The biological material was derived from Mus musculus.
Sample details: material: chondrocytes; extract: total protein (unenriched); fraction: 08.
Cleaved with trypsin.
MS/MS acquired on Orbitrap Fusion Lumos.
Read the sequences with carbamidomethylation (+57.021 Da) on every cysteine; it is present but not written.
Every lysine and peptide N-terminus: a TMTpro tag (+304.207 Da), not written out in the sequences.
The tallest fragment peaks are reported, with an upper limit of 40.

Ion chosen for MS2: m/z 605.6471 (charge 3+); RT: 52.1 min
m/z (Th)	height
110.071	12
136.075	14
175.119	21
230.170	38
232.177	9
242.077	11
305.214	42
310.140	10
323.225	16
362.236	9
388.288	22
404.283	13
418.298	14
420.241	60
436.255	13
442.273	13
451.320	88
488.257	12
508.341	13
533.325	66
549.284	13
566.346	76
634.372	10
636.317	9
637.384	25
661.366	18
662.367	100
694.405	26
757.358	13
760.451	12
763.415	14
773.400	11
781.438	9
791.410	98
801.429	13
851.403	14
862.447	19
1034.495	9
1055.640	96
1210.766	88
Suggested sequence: DLEEAGDSGADK
Probability correct: 99%
Elemental formula: C63[13C]14H125N15[15N]4O30 | Theoretical neutral mass: 1813.9191 Da | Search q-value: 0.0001 | Protein: Golgi-specific brefeldin A-resistance guanine nucleotide exchange factor 1 (Gbf1, Q6DFZ1) | Location: 663-674 | Organism: Mus musculus | Precursor neutral mass: 1813.919 Da
What each peak is:
whole tag	305.214
b1	420.241
y1	451.320
b2	533.325
y2	566.346
a3	634.372
y3	637.384
b3	662.367
y4	694.405
a4	763.415
b4-H2O	773.400
y5	781.438
b4	791.410
b5	862.447
b7	1034.495